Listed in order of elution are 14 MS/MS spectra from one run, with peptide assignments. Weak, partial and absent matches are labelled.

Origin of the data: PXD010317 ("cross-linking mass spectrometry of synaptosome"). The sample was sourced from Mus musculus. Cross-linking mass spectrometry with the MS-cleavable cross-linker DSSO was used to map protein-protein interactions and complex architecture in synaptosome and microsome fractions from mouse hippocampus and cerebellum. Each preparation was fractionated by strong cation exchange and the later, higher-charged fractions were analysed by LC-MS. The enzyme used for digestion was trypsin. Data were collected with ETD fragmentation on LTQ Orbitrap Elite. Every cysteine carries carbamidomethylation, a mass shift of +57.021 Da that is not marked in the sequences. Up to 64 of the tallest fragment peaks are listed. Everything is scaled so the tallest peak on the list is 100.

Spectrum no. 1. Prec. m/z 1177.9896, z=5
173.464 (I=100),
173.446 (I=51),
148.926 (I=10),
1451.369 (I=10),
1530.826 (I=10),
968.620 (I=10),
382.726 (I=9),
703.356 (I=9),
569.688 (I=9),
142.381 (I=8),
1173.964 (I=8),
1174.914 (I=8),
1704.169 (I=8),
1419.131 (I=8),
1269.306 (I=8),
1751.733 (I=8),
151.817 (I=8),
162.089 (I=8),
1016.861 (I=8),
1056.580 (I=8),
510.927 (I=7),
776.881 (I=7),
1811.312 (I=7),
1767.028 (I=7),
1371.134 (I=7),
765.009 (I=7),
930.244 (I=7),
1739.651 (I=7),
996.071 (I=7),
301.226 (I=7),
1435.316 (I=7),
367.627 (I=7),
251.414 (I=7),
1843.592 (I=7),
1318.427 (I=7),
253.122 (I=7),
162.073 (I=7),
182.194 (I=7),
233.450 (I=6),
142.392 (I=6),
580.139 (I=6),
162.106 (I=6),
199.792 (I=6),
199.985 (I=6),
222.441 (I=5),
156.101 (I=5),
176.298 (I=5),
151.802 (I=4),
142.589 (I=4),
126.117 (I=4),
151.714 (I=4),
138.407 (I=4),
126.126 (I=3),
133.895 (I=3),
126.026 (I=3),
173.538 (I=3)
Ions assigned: no assignments
Possible identities: not identified

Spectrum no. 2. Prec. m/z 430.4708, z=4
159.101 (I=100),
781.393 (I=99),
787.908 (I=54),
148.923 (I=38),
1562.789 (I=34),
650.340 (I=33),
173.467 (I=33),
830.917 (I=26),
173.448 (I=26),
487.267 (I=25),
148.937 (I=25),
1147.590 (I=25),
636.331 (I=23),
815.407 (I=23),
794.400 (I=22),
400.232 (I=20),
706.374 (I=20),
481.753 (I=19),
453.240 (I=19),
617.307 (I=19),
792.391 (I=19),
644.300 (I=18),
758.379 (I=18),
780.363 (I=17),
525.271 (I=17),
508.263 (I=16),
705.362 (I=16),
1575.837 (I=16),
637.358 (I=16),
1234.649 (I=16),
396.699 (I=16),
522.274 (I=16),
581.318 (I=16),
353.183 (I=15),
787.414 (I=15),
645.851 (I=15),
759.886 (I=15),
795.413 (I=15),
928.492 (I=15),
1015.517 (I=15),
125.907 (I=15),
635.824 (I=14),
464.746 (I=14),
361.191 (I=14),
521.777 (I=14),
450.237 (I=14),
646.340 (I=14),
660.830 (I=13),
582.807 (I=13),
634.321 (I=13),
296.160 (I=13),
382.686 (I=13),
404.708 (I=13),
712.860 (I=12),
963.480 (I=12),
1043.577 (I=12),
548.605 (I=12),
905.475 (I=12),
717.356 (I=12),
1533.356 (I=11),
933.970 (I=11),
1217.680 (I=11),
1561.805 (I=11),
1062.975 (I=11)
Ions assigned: no assignments
Possible identities: no confident match

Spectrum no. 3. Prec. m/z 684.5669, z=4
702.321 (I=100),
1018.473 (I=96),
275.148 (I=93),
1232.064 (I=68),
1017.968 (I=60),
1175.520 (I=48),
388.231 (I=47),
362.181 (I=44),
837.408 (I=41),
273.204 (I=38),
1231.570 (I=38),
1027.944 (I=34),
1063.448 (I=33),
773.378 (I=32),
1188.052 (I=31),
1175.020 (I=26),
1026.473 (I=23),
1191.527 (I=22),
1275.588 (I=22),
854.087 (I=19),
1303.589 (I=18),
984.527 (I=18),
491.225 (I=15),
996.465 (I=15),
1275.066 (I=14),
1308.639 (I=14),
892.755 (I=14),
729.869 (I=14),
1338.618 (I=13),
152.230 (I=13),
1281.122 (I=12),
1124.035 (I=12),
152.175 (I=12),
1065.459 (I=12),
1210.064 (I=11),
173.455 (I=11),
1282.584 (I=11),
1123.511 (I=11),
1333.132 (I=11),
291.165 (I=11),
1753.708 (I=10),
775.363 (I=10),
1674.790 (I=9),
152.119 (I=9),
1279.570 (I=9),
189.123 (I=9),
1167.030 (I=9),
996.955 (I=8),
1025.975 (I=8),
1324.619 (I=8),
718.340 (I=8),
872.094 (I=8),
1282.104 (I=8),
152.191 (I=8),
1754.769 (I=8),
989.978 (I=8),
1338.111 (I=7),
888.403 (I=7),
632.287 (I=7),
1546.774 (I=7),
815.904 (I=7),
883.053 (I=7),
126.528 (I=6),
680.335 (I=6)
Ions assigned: no assignments
Possible identities: no reliable match

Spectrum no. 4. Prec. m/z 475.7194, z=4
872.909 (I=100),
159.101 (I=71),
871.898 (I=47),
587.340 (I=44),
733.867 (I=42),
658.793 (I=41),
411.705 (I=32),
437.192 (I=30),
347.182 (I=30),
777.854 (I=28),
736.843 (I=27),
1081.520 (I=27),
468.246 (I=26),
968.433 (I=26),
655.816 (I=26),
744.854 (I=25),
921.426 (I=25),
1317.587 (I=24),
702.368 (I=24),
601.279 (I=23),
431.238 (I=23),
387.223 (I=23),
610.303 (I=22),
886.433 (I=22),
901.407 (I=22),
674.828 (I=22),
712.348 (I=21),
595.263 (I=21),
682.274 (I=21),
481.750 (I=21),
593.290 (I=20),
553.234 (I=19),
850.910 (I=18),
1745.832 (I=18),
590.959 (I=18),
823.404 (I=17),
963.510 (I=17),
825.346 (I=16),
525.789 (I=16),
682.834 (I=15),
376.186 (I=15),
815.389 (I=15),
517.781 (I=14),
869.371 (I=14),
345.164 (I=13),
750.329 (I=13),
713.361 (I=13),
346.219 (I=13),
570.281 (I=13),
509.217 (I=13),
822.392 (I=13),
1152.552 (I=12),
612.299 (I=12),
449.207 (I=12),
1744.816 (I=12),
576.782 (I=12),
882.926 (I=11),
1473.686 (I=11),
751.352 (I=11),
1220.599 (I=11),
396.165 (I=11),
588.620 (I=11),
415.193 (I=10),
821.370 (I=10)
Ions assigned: no assignments
Possible identities: unassigned

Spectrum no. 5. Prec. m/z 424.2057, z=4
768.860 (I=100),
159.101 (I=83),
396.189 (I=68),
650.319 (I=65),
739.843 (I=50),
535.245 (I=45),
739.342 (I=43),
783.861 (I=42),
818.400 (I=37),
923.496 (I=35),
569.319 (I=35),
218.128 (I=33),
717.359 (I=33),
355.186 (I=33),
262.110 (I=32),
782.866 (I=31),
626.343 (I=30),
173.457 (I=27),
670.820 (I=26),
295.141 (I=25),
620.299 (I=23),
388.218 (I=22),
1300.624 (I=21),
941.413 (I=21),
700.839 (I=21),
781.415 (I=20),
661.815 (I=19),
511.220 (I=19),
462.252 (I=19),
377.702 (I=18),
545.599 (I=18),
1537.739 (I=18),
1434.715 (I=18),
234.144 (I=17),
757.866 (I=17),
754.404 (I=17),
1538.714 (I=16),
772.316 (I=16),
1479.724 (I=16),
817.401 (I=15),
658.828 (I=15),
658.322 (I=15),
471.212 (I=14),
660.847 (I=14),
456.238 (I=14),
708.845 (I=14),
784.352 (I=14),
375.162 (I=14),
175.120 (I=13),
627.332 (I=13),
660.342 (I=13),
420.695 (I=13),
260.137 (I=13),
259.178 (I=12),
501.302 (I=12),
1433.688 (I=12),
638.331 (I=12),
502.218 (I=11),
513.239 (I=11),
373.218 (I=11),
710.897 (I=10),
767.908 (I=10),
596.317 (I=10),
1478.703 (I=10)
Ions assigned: no assignments
Possible identities: not identified

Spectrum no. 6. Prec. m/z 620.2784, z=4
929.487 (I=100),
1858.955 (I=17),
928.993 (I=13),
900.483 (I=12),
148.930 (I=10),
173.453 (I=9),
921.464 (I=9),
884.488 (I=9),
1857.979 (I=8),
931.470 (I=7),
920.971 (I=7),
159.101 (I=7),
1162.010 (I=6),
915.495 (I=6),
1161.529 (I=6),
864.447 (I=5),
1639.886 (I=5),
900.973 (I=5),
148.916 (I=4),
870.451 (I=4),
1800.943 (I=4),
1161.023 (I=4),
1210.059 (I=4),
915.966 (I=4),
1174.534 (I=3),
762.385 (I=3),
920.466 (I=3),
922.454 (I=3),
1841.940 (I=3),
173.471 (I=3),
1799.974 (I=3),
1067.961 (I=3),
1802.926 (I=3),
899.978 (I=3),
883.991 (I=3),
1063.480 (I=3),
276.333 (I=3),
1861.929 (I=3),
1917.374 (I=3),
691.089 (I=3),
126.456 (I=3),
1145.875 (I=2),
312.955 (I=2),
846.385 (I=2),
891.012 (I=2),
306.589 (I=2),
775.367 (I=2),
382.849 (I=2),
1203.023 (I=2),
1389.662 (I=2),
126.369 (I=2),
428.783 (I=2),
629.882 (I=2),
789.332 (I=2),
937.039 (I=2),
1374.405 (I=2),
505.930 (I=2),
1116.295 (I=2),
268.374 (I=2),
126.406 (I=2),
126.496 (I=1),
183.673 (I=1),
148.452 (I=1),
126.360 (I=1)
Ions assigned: no assignments
Possible identities: not identified

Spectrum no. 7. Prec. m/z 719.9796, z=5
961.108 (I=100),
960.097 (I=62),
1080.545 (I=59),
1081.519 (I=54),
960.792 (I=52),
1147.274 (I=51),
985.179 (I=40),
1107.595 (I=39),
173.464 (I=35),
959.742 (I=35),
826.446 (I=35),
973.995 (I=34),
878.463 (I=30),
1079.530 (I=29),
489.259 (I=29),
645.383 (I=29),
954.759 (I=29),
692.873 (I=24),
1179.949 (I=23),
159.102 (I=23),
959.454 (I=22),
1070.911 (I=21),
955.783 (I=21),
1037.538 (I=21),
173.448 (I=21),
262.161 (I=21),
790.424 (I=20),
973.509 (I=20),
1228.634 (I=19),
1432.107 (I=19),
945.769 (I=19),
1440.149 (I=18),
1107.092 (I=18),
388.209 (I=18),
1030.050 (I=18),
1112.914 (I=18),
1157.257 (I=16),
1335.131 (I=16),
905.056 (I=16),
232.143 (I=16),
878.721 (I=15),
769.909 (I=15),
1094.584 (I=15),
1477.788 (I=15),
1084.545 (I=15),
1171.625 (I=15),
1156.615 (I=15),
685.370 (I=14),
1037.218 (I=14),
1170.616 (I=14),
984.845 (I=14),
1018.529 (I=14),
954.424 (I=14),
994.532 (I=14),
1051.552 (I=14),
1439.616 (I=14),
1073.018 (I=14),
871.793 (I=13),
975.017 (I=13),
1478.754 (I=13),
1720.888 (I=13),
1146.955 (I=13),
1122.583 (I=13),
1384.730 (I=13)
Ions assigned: no assignments
Possible identities: no reliable match

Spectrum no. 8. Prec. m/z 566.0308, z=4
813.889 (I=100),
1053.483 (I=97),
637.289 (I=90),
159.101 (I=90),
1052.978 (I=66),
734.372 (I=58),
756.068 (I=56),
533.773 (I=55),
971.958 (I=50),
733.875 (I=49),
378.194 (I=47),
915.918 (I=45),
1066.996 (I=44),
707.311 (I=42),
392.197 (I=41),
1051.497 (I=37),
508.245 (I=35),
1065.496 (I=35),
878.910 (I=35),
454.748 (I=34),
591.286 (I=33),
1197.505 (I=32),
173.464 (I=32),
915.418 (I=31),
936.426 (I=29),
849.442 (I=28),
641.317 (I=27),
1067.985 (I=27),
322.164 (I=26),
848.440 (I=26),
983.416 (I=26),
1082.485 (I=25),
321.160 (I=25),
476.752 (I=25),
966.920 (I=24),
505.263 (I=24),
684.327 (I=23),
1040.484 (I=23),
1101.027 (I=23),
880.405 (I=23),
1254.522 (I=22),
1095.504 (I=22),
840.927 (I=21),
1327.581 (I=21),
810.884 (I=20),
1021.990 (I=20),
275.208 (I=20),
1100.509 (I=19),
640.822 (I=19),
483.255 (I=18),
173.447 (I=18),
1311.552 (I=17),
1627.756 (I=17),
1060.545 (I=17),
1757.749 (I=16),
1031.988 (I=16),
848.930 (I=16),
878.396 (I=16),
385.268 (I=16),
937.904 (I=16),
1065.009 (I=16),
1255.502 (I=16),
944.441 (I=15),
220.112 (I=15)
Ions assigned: no assignments
Possible identities: not identified

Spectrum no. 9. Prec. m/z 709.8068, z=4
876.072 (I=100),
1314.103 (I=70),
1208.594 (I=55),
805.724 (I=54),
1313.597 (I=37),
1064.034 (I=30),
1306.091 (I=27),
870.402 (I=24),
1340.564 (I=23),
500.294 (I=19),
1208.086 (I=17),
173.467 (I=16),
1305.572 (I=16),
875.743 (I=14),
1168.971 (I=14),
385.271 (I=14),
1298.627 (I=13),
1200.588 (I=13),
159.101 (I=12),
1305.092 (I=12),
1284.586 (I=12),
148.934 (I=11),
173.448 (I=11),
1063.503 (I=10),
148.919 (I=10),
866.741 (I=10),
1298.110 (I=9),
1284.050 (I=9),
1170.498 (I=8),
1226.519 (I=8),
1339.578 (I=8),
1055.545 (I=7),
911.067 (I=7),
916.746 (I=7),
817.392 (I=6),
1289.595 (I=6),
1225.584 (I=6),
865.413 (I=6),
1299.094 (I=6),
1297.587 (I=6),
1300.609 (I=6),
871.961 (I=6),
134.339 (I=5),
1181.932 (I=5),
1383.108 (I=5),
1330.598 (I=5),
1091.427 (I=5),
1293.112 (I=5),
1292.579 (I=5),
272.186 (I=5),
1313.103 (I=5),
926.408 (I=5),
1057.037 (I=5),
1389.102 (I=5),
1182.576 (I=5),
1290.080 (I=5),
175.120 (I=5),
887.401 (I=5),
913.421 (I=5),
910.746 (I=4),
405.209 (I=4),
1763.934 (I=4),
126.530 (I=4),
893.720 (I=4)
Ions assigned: no assignments
Possible identities: none found

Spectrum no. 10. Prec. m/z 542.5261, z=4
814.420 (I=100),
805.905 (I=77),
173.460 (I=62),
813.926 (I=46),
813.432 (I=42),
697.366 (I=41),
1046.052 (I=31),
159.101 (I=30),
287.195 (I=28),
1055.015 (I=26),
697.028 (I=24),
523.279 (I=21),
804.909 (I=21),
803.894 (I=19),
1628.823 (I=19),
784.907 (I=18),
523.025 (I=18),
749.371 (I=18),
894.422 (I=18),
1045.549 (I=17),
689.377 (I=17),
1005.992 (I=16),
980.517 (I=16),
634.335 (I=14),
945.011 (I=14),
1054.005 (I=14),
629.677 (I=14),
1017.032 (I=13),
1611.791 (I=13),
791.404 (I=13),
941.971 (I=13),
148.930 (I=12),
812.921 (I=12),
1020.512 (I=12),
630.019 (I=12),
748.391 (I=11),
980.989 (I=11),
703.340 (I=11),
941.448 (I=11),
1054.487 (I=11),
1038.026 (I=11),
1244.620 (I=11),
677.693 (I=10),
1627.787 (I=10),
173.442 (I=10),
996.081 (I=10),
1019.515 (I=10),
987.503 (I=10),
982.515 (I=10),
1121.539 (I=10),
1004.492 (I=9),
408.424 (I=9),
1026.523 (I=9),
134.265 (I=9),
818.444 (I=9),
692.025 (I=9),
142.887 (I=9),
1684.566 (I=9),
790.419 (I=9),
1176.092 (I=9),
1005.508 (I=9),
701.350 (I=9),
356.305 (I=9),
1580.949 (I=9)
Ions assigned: no assignments
Possible identities: unassigned

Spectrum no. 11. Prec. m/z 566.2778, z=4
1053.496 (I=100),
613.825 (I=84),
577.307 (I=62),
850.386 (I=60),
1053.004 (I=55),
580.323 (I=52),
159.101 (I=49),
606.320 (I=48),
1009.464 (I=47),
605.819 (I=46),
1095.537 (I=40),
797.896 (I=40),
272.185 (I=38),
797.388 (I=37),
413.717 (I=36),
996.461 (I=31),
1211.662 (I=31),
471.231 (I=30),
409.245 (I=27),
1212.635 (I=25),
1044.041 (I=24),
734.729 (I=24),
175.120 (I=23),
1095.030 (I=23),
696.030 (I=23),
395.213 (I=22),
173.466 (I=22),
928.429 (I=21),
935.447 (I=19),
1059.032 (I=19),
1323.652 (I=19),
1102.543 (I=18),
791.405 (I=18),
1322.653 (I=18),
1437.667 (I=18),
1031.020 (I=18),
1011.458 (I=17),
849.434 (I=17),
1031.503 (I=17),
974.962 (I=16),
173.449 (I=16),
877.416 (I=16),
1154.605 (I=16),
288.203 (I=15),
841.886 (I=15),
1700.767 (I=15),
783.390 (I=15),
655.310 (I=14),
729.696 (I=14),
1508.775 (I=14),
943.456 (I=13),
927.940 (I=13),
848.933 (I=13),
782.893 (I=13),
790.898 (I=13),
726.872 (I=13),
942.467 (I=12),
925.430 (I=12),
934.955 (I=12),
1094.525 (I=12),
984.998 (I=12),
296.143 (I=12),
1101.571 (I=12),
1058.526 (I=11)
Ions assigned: no assignments
Possible identities: none found

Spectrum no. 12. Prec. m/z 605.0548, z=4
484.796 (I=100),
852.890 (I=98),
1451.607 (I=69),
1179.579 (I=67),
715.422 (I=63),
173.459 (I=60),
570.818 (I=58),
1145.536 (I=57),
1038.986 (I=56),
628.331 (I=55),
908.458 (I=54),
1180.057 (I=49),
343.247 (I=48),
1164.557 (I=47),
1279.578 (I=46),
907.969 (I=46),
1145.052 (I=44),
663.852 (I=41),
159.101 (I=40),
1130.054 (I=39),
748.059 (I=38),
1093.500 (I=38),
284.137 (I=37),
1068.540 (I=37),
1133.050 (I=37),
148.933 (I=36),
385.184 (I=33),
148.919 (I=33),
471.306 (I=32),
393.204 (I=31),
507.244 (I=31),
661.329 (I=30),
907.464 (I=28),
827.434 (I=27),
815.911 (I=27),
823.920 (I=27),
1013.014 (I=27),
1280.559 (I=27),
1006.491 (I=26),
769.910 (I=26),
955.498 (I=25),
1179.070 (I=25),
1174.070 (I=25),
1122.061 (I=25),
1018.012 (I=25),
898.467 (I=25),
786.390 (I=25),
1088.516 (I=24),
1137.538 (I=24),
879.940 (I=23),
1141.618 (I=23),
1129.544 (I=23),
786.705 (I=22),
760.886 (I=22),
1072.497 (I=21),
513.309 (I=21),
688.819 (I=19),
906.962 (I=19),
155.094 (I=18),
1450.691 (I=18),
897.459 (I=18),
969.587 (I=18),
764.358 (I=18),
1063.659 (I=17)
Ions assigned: no assignments
Possible identities: unassigned

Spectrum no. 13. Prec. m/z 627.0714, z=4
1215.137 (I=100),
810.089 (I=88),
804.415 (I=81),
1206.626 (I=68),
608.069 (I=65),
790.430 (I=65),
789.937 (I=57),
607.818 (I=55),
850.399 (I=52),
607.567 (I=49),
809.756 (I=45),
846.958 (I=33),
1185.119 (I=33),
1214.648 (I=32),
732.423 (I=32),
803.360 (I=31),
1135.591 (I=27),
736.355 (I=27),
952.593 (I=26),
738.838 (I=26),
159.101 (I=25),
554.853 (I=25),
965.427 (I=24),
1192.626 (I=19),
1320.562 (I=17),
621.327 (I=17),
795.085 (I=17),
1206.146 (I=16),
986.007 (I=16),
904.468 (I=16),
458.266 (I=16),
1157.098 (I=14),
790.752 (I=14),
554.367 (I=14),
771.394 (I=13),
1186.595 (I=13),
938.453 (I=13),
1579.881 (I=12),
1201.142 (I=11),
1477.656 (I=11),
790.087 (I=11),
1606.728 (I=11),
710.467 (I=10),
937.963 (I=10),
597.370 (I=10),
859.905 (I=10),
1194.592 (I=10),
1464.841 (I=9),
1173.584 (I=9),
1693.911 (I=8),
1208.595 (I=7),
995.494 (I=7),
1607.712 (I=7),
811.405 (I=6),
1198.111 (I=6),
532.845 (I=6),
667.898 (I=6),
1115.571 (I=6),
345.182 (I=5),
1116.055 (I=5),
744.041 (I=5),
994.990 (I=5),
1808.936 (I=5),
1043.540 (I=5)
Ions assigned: no assignments
Possible identities: no reliable match

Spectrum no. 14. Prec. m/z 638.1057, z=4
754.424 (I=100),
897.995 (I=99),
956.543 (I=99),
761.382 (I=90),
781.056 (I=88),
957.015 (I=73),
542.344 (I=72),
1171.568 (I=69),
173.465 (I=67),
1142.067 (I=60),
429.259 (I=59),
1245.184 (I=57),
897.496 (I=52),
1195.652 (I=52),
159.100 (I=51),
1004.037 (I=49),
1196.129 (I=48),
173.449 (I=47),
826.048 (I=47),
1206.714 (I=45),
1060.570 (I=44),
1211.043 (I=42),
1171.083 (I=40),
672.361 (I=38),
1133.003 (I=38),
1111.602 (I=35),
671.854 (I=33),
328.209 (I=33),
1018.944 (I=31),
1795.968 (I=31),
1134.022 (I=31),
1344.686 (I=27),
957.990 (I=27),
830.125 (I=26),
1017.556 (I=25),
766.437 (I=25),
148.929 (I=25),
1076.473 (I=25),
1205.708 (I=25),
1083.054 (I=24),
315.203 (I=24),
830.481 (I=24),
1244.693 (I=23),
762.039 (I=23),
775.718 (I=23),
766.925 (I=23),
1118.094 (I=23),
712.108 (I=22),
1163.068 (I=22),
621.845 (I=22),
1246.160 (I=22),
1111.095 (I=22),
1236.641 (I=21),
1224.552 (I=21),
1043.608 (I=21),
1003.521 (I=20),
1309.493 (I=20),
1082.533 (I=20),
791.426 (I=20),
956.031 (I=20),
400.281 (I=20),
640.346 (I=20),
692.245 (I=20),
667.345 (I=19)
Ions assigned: no assignments
Possible identities: no peptide assigned